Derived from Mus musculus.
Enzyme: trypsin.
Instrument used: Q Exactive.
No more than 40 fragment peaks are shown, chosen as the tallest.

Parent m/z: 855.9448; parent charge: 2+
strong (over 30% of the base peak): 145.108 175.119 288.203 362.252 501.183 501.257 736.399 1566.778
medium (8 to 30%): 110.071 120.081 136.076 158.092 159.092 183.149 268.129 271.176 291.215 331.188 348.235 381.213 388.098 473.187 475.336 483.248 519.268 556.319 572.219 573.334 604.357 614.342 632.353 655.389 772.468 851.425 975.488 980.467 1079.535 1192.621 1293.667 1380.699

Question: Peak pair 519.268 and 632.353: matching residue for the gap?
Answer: A difference of 113.085 is observed; it matches leucine or isoleucine (L/I), residue mass 113.084.

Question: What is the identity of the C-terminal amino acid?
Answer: The residue is arginine (R).

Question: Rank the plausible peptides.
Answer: [iTRAQ4plex]-WSTLVEDYGVELR
P(correct): 99%

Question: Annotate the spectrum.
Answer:
y(6): 736.399
y(2): 288.203
y(1): 175.119
cleaved tag: 145.108
b(3)-H2O: 501.257
y(12): 1380.699
y(9): 1079.535
b(1): 331.188
b(3): 519.268
y(8): 980.467
y(7): 851.425
immonium W: 159.092
y(10): 1192.621
b(4): 632.353
y(11): 1293.667
immonium Y: 136.076
y(1)-NH3: 158.092
b(4)-H2O: 614.342
y(5): 573.334
b(7): 975.488
y(2)-NH3: 271.176
a(4): 604.357

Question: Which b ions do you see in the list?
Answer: b1, b3, b4 and b7.

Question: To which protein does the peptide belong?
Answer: 26S proteasome non-ATPase regulatory subunit 12 (Psmd12, Q9D8W5), residues 317 to 329.

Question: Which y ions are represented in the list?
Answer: y1, y2, y5, y6, y7, y8, y9, y10, y11 and y12.

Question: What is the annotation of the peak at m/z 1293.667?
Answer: The annotation at m/z 1293.667 is y(11), which stands for the last 11 residues (TLVEDYGVELR), charge 1+.